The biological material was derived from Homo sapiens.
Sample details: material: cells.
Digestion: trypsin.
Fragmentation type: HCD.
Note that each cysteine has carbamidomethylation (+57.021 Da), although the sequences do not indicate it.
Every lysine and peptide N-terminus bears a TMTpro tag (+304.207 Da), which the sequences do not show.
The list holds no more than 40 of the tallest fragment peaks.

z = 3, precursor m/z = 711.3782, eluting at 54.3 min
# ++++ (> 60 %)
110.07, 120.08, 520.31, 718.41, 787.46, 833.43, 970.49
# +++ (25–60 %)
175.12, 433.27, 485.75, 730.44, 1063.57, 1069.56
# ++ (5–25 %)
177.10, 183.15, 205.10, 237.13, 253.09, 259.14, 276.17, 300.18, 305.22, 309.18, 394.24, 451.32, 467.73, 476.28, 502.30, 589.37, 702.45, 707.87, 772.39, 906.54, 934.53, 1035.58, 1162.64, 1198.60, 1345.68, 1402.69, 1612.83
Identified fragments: {"y1 +R": 175.12, "y2 +T": 276.17, "y4 +TV": 476.28, "y5 +I": 589.37, "y6 +E": 718.41, "y7 +D": 833.43, "y8 +H": 970.49, "y8^2+": 485.75, "y9 +V": 1069.56, "y10 +E": 1198.60, "y11 +F": 1345.68, "y12 +G": 1402.69, "y14 +PL": 1612.83, "b1 +Q": 433.27, "b2 +S": 520.31, "b4 +PL": 730.44, "b5 +G": 787.46, "b6 +F": 934.53, "b7 +E": 1063.57, "b8 +V": 1162.64, "b10^2+ +HD": 707.87, "b11^2+ +E": 772.39, "y2-NH3": 259.14, "b2-H2O": 502.30, "a4": 702.45, "a6": 906.54, "a7": 1035.58, "int. GF-CO": 177.10, "int. GF": 205.10, "int. VH": 237.13, "int. HD": 253.09, "Imm-H": 110.07, "Imm-F": 120.08, "tag ion": 305.22}
Possible identities:
- QSPLGFEVHDEITVTR | fairly confident
PTMs: only the fixed ones
Chemical formula: C88[13C]7H151N23[15N]2O30
Explained intensity: 94%
Bond coverage: 13 of 15
From protein: Structural maintenance of chromosomes protein 2 (SMC2, O95347)
Position in protein: 90-105
Measured neutral mass: 2131.113 Da
Order not fixed by the main ion series: P3-L4, T13-V14